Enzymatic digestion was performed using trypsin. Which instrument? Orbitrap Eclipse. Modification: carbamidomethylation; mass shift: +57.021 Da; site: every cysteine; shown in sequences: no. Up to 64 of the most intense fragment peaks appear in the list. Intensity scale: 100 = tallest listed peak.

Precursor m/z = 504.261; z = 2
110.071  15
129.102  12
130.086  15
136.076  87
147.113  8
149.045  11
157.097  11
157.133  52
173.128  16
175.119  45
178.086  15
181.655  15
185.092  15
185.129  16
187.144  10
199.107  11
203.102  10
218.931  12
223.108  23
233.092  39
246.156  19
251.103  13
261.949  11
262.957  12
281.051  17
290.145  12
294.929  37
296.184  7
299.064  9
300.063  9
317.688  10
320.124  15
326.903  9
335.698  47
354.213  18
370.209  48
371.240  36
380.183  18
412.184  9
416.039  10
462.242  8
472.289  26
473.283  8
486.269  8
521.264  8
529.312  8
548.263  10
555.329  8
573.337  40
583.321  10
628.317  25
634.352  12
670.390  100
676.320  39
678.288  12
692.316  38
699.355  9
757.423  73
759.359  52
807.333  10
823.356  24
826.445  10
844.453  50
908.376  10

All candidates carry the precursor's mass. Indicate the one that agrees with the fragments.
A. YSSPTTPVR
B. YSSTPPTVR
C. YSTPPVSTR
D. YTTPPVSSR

A, peptide YSSPTTPVR.

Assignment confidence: 0.99
Ion assignments: 175.119 y_1, 371.240 y_3, 472.289 y_4, 573.337 y_5, 670.390 y_6, 335.698 y_6++, 757.423 y_7, 844.453 y_8, 251.103 b_2, 354.213 y_3-NH3, 555.329 y_5-H2O, 370.209 y_7-H2O++, 826.445 y_8-H2O, 233.092 b_2-H2O, 320.124 b_3-H2O, 223.108 a_2, 157.097 int. SP-CO, 185.092 int. SP, 199.107 int. PT, 203.102 int. TT, 136.076 imm Y